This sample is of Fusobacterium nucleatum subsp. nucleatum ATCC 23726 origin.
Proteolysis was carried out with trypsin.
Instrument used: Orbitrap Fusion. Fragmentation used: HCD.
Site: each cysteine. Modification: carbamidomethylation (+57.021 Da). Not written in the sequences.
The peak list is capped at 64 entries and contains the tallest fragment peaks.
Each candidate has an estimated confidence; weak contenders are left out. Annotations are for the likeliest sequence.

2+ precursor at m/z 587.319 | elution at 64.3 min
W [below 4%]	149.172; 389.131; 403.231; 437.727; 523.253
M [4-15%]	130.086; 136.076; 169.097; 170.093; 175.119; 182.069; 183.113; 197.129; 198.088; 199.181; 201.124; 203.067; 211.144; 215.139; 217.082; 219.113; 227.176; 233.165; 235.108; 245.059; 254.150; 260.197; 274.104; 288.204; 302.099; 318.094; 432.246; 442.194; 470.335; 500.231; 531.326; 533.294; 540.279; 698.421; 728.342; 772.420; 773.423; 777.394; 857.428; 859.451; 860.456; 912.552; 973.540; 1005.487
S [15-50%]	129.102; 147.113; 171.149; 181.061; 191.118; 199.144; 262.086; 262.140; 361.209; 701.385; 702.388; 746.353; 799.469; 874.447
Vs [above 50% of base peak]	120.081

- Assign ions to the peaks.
  * 262.09 = b2+
* 147.11 = y1+
* 799.47 = y7+
* 129.10 = y1-H2O+
* 260.20 = y2+
* 470.34 = y4+
* 130.09 = y1-NH3+
* 912.55 = y8+
* 698.42 = y6+
* 198.09 = b2-CH4SO+
* 245.06 = b2-NH3+

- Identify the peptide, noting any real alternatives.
  NM[Oxidation]ITNNPLIK
ID confidence: 0.99
Likely also present: VVISAPATGDLK (2+), giving b2+ 199.14, y4+ 432.25, y5+ 533.29, y7+ 701.39, y8+ 772.42, y9+ 859.45